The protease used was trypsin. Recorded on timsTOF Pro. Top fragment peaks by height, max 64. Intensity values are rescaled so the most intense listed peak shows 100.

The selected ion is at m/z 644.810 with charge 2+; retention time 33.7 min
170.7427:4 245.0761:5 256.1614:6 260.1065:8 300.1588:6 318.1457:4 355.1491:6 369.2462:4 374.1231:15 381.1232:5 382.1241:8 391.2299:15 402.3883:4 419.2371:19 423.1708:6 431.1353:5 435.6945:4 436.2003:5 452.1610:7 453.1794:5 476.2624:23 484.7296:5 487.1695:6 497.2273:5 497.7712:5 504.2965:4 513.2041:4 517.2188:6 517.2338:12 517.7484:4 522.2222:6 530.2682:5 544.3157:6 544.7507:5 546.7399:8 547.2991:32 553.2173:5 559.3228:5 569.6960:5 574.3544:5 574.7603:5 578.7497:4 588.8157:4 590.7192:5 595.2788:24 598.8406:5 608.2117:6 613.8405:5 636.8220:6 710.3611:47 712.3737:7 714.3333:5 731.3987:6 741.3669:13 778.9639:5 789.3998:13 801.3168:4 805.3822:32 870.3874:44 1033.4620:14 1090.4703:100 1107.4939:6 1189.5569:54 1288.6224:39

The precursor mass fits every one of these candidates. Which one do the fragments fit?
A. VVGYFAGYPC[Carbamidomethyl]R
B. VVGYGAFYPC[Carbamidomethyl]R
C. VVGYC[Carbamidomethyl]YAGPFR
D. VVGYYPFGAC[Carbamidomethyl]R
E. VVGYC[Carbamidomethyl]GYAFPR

Best fit: C

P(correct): 99%
Identified fragments:
m/z 1090.4703: y9+
m/z 1189.5569: y10+
m/z 710.3611: y6+
m/z 870.3874: b8+
m/z 1288.6224: precursor+
m/z 547.2991: y5+
m/z 595.2788: y10++
m/z 476.2624: y4+
m/z 419.2371: b4+
m/z 1033.4620: y8+
m/z 517.2338: y8++
m/z 452.1610: int. C[Carbamidomethyl]YAG
m/z 256.1614: b3+
m/z 487.1695: int. YC[Carbamidomethyl]Y
m/z 530.2682: y5-NH3+
m/z 381.1232: int. GYC[Carbamidomethyl]
m/z 435.6945: y7++